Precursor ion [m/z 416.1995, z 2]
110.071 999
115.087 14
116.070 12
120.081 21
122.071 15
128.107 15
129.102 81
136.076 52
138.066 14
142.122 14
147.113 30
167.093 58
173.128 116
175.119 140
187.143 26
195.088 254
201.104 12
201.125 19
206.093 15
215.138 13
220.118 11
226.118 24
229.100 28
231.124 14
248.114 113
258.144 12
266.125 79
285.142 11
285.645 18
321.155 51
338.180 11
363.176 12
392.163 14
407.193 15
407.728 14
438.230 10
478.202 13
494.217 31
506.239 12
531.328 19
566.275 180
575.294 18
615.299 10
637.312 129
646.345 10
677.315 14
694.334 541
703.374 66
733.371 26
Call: HGAPMYR
Estimated confidence: 99%
Other contenders: none found
Molecular formula: C36H54N12O9S
Monoisotopic mass: 830.3857 Da
Error: -1.6 ppm
Explained intensity: 80%
Bond coverage: 6 of 6
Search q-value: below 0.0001
Stretches of unproven order: none
Annotation: immonium H at 110.07, immonium Y at 136.08, a2 at 167.09, y1 at 175.12, b2 at 195.09, PM-CO internal at 201.10, GAP internal at 226.12, PM internal at 229.10, b3-H2O at 248.11, b3 at 266.13, y2-NH3 at 321.16, y2 at 338.18, b4 at 363.18, PMY internal at 392.16, precursor-H2O++ at 407.19, b5 at 494.22, y4 at 566.28, y5 at 637.31, y6 at 694.33

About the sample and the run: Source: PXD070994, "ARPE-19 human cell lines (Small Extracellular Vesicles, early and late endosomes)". Taxon: Homo sapiens. Sample details: strain: ARPE-19; material: late endosomes; genotype: wild type. The protein sample was treated with trypsin for digestion. The measurements were made on Q Exactive HF.